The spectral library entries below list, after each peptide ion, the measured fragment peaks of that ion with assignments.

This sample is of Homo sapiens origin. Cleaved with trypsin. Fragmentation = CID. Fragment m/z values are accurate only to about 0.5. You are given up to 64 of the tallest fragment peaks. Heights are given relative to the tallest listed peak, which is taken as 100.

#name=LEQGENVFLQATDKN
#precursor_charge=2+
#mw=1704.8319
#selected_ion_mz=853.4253
#m/z	Height (%)	annotation
477.37	18	y4+
511.14	15
530.29	12
548.34	35	y5+
643.72	14
658.41	13
659.50	21	y6-NH3+ or y12-H2O++
676.50	34	y6+
707.15	12
723.66	31
724.54	12
732.70	100	y13++
752.61	15	b7-H2O+
753.63	28
754.44	17
770.55	44	b7+
771.76	19
782.67	14
787.82	12
789.52	47	y7+
790.62	13	y7+ 13C
793.72	11
796.82	19
802.81	20
804.42	27
808.57	12
809.42	13
817.58	15
820.93	14
821.97	16
822.67	12
823.70	15
826.75	14
830.91	17
834.78	20
835.60	96
836.50	55
837.69	13
838.82	54
839.88	10
844.24	44	prec-H2O++
845.11	24
900.67	17	b8-NH3+
917.71	22	b8+
918.76	13	b8+ 13C
919.91	18
920.69	13
936.65	86	y8+
937.76	28	y8+ 13C
1013.63	19	b9-NH3+
1030.73	28	b9+
1031.76	16	b9+ 13C
1035.69	21	y9+
1064.79	17
1065.68	13
1066.63	11
1141.79	10	b10-NH3+
1149.71	46	y10+
1158.64	24	b10+
1159.71	11	b10+ 13C
1229.81	26	b11+
1331.76	10
1335.90	22	y12+
1336.83	15	y12+ 13C
Confidence in the match: 99%